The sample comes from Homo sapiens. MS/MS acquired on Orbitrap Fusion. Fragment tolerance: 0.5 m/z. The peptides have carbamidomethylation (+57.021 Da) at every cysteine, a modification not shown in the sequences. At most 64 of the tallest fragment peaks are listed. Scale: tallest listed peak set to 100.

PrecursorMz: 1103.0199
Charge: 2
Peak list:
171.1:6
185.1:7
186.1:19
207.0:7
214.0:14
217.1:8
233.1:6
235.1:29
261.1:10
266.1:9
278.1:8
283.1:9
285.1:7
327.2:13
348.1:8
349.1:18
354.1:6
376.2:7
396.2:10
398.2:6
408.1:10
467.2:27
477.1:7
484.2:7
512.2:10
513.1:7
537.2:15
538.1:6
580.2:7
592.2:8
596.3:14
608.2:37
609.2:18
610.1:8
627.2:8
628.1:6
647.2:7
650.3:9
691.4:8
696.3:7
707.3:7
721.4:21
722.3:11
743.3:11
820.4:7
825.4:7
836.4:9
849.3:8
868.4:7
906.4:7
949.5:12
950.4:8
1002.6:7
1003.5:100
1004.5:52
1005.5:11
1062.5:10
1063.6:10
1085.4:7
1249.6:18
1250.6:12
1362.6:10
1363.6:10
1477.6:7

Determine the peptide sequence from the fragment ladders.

A precursor at m/z 1103.0199 with charge 2+ means a neutral mass of 2204.025 Da.

For the y series, read from the C-terminus and start from water plus a proton (19.018):
y2 283.1: +264.1 = tentatively T + Y, order unknown
y3 396.2: +113.1 = L/I
y4 467.2: +71.0 = A
y5 596.3: +129.1 = E
y6 743.3: +147.0 = F
y7 906.4: +163.1 = Y
y8 1003.5: +97.1 = P
y10 1249.6: +246.1 = tentatively D + M, or F + V, or M(+15.99) + V, order unknown
y11 1362.6: +113.0 = L/I
y12 1477.6: +115.0 = D
From the last y ion to the intact peptide (MH+): 727.4 = a gap of unknown composition

Beginning at a proton (1.007), read the b ions from the N-terminus:
b2 235.1: +234.1 = tentatively A + Y, or F + S, or H + P, or M(+15.99) + S, order unknown
b3 349.1: +114.0 = N
b4 512.2: +163.1 = Y
b5 627.2: +115.0 = D

Joining the ladders at b 627.2 and y 1477.6: 101.2 = T

Partial sequence: [234.1 Da]NYDTDL[246.1 Da]PYFEAL[264.1 Da]. L is written for L/I.

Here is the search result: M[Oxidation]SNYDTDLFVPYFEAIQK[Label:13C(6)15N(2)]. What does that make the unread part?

M[Oxidation]S weighs 234.067, for the gap of 234.1.
FV weighs 246.137, for the gap of 246.1.
QK[Label:13C(6)15N(2)] weighs 264.168, for the gap of 264.1.
Calculated mass 2204.023 Da; observed 2204.025 Da.

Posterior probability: 99%
Assigned peaks: 207.0 is a2, 217.1 is b2-H2O, 235.1 is b2, 266.1 is y2-NH3, 283.1 is y2, 349.1 is b3, 396.2 is y3, 467.2 is y4, 484.2 is a4, 512.2 is b4, 596.3 is y5, 627.2 is b5, 743.3 is y6, 906.4 is y7, 1003.5 is y8, 1004.5 is y8 isotope, 1085.4 is b9-H2O, 1249.6 is y10, 1250.6 is y10 isotope, 1362.6 is y11, 1363.6 is y11 isotope, 1477.6 is y12